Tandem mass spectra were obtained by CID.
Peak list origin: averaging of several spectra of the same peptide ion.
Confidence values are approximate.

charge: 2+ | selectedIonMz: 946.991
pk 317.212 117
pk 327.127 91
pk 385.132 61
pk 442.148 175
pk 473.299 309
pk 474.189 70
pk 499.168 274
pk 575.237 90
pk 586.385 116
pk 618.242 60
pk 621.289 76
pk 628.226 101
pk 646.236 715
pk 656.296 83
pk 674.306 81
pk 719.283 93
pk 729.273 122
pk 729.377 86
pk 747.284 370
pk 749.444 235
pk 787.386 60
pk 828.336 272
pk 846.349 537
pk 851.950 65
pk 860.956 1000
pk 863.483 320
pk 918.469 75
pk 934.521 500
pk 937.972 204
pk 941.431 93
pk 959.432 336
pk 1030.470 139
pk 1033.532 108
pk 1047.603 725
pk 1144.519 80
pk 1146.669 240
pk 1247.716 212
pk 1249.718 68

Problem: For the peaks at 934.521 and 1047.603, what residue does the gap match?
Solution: Gap: 113.082 | Match: leucine or isoleucine (L/I) | Residue mass: 113.084

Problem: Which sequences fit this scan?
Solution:
  GDPDGGFTVLANYIGVLGK (0.99)

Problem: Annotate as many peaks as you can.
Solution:
317.212,y(3)
327.127,internal PDGG
385.132,b(4)
442.148,b(5)
473.299,y(5)
474.189,internal PDGGF
499.168,b(6)
575.237,internal PDGGFT
586.385,y(6)
618.242,a(7)
628.226,b(7)-H2O
646.236,b(7)
719.283,a(8)
729.273,b(8)-H2O
747.284,b(8)
749.444,y(7)
828.336,b(9)-H2O
846.349,b(9)
851.950,y(17)-H2O++
860.956,y(17)++
863.483,y(8)
918.469,y(18)++
934.521,y(9)
937.972,precursor-H2O++
941.431,b(10)-H2O
959.432,b(10)
1030.470,b(11)
1047.603,y(10)
1144.519,b(12)
1146.669,y(11)
1247.716,y(12)

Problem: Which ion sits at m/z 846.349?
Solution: It is b(9) at m/z 846.349: the first 9 residues (GDPDGGFTV), charge 1+.

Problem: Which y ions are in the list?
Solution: y3, y5, y6, y7, y8, y9, y10, y11, y12, y17 and y18.